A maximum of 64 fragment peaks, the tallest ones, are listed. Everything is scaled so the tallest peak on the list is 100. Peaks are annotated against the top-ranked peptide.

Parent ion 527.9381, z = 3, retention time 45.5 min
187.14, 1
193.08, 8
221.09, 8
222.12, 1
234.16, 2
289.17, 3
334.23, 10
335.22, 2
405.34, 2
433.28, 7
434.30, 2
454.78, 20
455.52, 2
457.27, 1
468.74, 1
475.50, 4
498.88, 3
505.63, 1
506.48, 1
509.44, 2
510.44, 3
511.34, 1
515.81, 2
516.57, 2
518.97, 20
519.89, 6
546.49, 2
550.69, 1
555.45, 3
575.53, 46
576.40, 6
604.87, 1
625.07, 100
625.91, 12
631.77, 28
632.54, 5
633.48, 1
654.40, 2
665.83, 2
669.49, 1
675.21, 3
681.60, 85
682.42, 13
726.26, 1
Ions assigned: 234.16 [y2] | 475.50 [y8²⁺] | 518.97 [y9²⁺] | 575.53 [y10²⁺] | 625.07 [y11²⁺] | 681.60 [y12²⁺] | 454.78 [y12³⁺] | 221.09 [b2] | 334.23 [b3] | 433.28 [b4] | 193.08 [a2] | 434.30 [b4 13C]
Proposed peptides:
1. GYIVISDEVKEDSK: 90%
Modified residues: none
Formula: C69H112N16O26
Bonds covered: 6 of 13
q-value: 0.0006
Order not fixed by the main ion series: G1-Y2, D7-D12, S13-K14

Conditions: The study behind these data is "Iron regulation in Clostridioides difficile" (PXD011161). Sample organism: Clostridioides difficile 050-P50-2011. Recorded for this sample: material: cells (cytoplasmic proteome); genotype: wild type; treatment: low iron; dose: 0.2 µM iron; time: exponential growth phase; medium: Clostridium difficile minimal medium (CDMM). The proteins were cleaved with trypsin. The instrument in this experiment was LTQ Orbitrap Elite; ions were fragmented by CID. Expect fragment mass errors of up to 0.5 m/z.